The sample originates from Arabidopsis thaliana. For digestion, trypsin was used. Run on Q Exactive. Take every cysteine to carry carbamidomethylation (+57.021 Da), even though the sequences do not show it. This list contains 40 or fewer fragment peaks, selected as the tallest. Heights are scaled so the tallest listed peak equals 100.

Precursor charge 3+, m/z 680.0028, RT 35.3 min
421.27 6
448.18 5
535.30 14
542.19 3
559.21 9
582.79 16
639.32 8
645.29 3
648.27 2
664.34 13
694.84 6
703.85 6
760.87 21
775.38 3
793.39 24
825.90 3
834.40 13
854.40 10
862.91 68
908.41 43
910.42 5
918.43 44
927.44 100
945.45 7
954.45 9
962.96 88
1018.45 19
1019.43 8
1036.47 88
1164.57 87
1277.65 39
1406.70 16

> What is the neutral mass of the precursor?
Neutral mass = 3 × (m/z − 1.00728) = 2036.987 Da.

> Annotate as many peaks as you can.
448.18 is int. EGFN, 535.30 is y4, 582.79 is y9++, 639.32 is y10++, 664.34 is y5, 694.84 is y11-H2O++, 703.85 is y11++, 760.87 is y12++, 775.38 is y6-H2O, 793.39 is y6, 825.90 is y13-NH3++, 834.40 is y13++, 854.40 is y14-NH3++, 862.91 is y14++, 908.41 is y7, 918.43 is y15-H2O++, 927.44 is y15++, 954.45 is y16-NH3++, 962.96 is y16++, 1018.45 is y8-H2O, 1036.47 is y8, 1164.57 is y9, 1277.65 is y10, 1406.70 is y11

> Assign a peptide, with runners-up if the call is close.
LAEGFNELKQDEENFVR [firm]

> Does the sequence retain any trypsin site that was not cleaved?
1 missed, following K9.